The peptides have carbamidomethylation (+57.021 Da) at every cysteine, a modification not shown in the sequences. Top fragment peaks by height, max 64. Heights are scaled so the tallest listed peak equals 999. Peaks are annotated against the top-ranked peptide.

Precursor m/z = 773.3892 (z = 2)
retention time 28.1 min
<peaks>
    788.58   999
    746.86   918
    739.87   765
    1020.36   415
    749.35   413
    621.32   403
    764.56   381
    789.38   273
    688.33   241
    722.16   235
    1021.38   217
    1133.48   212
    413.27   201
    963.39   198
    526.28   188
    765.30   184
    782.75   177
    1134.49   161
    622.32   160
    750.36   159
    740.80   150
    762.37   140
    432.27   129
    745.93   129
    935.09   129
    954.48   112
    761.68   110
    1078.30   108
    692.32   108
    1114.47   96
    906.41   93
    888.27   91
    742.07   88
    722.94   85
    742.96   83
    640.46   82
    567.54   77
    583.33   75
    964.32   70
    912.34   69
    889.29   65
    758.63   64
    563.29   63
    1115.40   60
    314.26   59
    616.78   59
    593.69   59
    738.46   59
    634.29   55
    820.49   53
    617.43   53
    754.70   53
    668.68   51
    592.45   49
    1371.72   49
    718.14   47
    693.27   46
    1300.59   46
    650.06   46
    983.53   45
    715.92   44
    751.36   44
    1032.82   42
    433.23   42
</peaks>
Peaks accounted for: 432.27 y(4); 563.29 y(5) +M; 634.29 y(6) +A; 906.41 y(9) +GNT; 963.39 y(10) +G; 1020.36 y(11) +G; 1133.48 y(12) +I; 616.78 y(13)++ +V; 715.92 y(15)++ +VV; 314.26 b(3) +DVV; 413.27 b(4) +V; 526.28 b(5) +I; 583.33 b(6) +G; 640.46 b(7) +G; 912.34 b(10) +GNT; 983.53 b(11) +A; 1114.47 b(12) +M; 1300.59 b(14) +DA; 1371.72 b(15) +A; 888.27 y(9)-H2O; 764.56 prec-H2O++; 765.30 prec-NH3++; 433.23 y(4) isotope; 964.32 y(10) isotope; 1021.38 y(11) isotope; 1134.49 y(12) isotope
What it could be:
* DVVVIGGGNTAMDAAR - 99%
Elemental formula: C63H108N20O23S | Mass error: +1.4 ppm | Matched intensity: 33% | Neutral mass: 1544.764 Da

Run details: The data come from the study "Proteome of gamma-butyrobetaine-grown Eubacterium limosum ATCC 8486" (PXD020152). Species of origin: Eubacterium limosum. Experimental condition: strain: ATCC 8486; genome: CP019962.1; material: cells; treatment: gamma-butyrobetaine as growth substrate; dose: 50 mM; medium: defined anaerobic low salt medium. The digest was prepared with trypsin. Data acquired on Orbitrap Fusion. Fragment m/z values are accurate only to about 0.5.